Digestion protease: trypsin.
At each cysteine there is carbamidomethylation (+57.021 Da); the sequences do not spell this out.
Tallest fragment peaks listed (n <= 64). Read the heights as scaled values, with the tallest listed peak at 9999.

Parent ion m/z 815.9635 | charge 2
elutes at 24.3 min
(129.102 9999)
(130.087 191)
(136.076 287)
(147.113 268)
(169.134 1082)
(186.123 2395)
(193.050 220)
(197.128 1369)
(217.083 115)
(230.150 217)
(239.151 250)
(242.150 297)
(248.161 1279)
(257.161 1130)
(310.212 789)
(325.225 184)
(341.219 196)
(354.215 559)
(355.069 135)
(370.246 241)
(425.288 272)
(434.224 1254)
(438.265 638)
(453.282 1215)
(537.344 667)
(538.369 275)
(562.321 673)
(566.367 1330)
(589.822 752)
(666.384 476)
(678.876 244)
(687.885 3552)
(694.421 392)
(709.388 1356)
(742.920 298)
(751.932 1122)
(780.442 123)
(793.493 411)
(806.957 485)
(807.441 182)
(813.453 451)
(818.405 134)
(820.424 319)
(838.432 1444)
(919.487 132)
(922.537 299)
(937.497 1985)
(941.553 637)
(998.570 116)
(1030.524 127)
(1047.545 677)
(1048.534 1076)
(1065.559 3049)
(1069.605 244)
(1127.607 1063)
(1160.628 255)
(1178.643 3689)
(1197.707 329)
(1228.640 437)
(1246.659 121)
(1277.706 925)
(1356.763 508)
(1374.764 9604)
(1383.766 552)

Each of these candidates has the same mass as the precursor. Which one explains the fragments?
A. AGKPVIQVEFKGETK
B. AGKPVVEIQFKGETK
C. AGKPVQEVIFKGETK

A (AGKPVIQVEFKGETK). Compare the matched b and y ions: 25 for A, 20 for B and 20 for C.

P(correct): 99%
Ions assigned: 147.113: y(1), 248.161: y(2), 434.224: y(4), 562.321: y(5), 709.388: y(6), 838.432: y(7), 937.497: y(8), 1065.559: y(9), 1178.643: y(10), 589.822: y(10)^2, 1277.706: y(11), 1374.764: y(12), 687.885: y(12)^2, 751.932: y(13)^2, 780.442: y(14)^2, 257.161: b(3), 354.215: b(4), 453.282: b(5), 566.367: b(6), 694.421: b(7), 793.493: b(8), 922.537: b(9), 1069.605: b(10), 1197.707: b(11), 1383.766: b(13), 129.102: y(1)-H2O, 130.087: y(1)-NH3, 230.150: y(2)-H2O, 820.424: y(7)-H2O, 919.487: y(8)-H2O, 1047.545: y(9)-H2O, 1048.534: y(9)-NH3, 1160.628: y(10)-H2O, 1356.763: y(12)-H2O, 678.876: y(12)-H2O^2, 239.151: b(3)-H2O, 425.288: a(5), 538.369: a(6), 806.957: parent-H2O^2, 169.134: internal PV-CO, 186.123: internal GK, 197.128: internal PV, 242.150: internal IQ, 310.212: internal PVI, 325.225: internal KPV, 341.219: internal VIQ, 666.384: internal PVIQVE